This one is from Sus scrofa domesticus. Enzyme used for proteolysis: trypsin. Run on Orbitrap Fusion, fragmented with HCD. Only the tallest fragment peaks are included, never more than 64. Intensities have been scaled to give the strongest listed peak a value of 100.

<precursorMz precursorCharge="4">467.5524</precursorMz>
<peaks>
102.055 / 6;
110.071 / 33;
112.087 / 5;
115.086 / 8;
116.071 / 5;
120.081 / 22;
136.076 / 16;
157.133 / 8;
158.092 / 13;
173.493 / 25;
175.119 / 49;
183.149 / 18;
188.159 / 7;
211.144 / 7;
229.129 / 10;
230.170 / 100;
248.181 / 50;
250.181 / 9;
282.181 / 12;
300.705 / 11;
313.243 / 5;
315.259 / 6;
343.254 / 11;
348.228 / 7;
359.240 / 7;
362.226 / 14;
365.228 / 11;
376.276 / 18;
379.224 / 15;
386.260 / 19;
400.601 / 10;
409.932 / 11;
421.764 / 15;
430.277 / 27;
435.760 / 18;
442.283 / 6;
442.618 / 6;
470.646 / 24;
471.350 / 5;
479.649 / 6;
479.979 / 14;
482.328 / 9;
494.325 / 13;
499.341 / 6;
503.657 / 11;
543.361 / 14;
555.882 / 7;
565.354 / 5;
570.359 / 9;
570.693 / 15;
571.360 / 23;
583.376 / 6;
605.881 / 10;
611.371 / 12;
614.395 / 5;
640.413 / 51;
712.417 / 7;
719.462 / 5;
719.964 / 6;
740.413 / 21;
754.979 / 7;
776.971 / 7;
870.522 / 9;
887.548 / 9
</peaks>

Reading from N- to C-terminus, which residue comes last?
Arginine, R.

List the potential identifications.
(+229.16)-LREELK(+229.16)PIALAR
Reliability: confident, 99%

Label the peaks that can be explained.
y1 +R (175.119), y3 +LA (359.240), y4 +A (430.277), y5 +I (543.361), y6 +P (640.413), y7^2+ +K(+229.16) (499.341), y8^2+ +L (555.882), b1 +(+229.16)-L (343.254), b2^2+ +R (250.181), b4^2+ +EE (379.224), b5 +L (870.522), b6^2+ +K(+229.16) (614.395), b6^3+ (409.932), b7^3+ +P (442.283), b8^2+ +I (719.462), b8^3+ (479.979), b9^2+ +A (754.979), b9^3+ (503.657), y1-NH3 (158.092), y2-NH3 (229.129), b2-NH3 (482.328), b3-NH3 (611.371), b4-NH3 (740.413), b6-NH3^2+ (605.881), a1 (315.259), internal-PIA (282.181), immonium E (102.055), immonium R-NH3 (112.087), whole tag (230.170), b7^3+ 13C (442.618), b8^2+ 13C (719.964)